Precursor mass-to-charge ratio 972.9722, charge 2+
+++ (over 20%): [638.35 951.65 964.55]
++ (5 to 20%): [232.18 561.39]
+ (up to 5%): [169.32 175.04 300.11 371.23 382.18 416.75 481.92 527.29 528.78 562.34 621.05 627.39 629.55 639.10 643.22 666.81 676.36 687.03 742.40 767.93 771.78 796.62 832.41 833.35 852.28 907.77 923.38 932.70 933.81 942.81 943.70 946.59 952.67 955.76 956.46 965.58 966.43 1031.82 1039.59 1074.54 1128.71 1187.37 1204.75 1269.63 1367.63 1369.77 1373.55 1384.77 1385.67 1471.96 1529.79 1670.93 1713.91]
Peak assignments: 232.18 (y2), 561.39 (y5), 676.36 (y6), 832.41 (y7), 638.35 (y12^2+), 300.11 (b3), 1269.63 (b13), 1384.77 (b14), 1074.54 (y10-17), 687.03 (y13-18^2+), 382.18 (b4-17), 1367.63 (b14-17), 562.34 (y5 iso1), 833.35 (y7 iso1), 1385.67 (b14 iso1)
Plausible peptides:
* (+43.01)-AQGVVGDALGSDRDSLEGR	75%

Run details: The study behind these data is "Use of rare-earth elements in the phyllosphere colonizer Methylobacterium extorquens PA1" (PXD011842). Sampled organism(s): Methylorubrum extorquens PA1. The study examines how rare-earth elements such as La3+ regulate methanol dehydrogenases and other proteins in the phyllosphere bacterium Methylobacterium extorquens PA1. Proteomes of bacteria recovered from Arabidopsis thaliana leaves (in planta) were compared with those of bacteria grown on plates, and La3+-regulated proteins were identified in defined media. Recorded for this sample: strain: PA1; material: bacterial cells; setting: in planta (Arabidopsis thaliana phyllosphere). Proteins were proteolysed with trypsin. Instrument: Orbitrap Fusion; fragmentation: HCD. Fragment tolerance: 0.5 m/z.